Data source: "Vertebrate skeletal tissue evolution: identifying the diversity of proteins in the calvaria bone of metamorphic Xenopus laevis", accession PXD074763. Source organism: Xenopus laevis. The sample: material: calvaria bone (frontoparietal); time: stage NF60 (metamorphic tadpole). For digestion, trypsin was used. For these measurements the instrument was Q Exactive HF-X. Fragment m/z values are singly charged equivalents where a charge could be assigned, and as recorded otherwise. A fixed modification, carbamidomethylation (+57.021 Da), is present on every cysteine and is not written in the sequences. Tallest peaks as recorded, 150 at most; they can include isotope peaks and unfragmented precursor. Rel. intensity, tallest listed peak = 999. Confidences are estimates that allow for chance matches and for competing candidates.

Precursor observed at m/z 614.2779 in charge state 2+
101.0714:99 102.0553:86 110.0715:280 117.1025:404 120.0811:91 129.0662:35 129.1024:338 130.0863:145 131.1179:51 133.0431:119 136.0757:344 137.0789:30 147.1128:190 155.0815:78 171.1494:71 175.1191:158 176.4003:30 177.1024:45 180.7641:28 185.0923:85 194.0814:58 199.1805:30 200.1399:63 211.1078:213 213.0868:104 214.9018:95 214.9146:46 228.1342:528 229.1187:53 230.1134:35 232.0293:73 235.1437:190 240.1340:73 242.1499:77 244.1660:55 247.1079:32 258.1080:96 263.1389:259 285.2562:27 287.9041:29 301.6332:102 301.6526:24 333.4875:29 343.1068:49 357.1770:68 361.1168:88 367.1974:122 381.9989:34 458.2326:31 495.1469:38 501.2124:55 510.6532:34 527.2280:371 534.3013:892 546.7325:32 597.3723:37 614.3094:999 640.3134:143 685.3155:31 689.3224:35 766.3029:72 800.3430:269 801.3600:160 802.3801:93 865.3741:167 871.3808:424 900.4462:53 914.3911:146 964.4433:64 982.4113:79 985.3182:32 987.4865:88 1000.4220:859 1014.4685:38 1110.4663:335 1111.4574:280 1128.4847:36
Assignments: 1000.4220 is y8, 228.1342 is b2, 871.3808 is y7, 527.2280 is y4, 136.0757 is immonium Y, 129.1024 is y1-H2O, 1110.4663 is y9-H2O, 800.3430 is y6, 211.1078 is b2-NH3, 147.1128 is y1, 130.0863 is y1-NH3, 640.3134 is y5, 367.1974 is y3, 133.0431 is immonium C(cam), 101.0714 is immonium Q, 258.1080 is int QE, 361.1168 is int EAC, 102.0553 is immonium E, 982.4113 is y8-H2O, 357.1770 is b3, 200.1399 is a2, 343.1068 is int EAC-H2O, 1128.4847 is y9, 230.1134 is int QE-CO, 137.0789 is immonium Y 13C
Ranked matches:
  VQEACICGYK (0.99)
Mods: only the fixed ones
Intensity explained: 46%
Bonds covered: 8 of 9
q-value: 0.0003
Measured neutral mass: 1226.541 Da